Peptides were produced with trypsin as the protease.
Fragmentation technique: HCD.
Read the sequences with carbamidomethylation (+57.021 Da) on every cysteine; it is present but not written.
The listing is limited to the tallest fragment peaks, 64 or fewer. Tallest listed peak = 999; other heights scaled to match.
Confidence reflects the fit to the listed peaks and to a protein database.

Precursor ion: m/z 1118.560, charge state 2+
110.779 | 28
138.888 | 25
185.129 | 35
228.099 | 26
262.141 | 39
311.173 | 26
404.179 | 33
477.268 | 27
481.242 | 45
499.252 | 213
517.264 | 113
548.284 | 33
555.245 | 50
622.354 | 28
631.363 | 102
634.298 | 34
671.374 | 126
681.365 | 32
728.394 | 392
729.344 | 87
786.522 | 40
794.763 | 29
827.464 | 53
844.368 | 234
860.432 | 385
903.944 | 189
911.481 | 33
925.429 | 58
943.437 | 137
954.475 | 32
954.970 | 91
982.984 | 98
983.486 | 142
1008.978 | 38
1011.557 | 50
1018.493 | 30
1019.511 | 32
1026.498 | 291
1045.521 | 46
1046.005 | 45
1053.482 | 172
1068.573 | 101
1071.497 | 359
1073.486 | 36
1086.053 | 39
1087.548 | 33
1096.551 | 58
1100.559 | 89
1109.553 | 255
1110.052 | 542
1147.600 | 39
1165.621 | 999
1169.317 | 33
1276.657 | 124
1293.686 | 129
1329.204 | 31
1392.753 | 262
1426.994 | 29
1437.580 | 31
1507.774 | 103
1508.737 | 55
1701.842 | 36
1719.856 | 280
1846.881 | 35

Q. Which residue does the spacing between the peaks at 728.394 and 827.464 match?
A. The step is 99.070; valine (V) has residue mass 99.068 and matches it.

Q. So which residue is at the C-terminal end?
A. That is lysine (K).

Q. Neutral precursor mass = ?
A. That works out to 2235.105 Da: (m/z − 1.00728) × 2.

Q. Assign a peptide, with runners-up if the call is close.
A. ALSGTSPDDVQPGPSVGPPSKDK [99%]

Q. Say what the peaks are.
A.
  185.129 b2
  262.141 y2
  311.173 b4-H2O
  477.268 y4
  499.252 b6-H2O
  517.264 b6
  555.245 internal PDDVQ
  671.374 y6
  728.394 y7
  729.344 b8
  827.464 y8
  844.368 b9
  860.432 y17^2+
  903.944 y18^2+
  925.429 b10-H2O
  943.437 b10
  954.475 y19^2+
  982.984 y20^2+
  983.486 y20^2+ M+1
  1011.557 y10
  1026.498 y21^2+
  1053.482 b11-H2O
  1068.573 y11
  1071.497 b11
  1109.553 prec-H2O^2+
  1110.052 prec-NH3^2+
  1165.621 y12
  1276.657 y13-NH3
  1293.686 y13
  1392.753 y14
  1507.774 y15
  1508.737 b16
  1701.842 y17-H2O
  1719.856 y17
  1846.881 b20

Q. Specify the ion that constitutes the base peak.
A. The signal at m/z 1165.621 corresponds to y12, namely the last 12 residues (PGPSVGPPSKDK), charge 1+.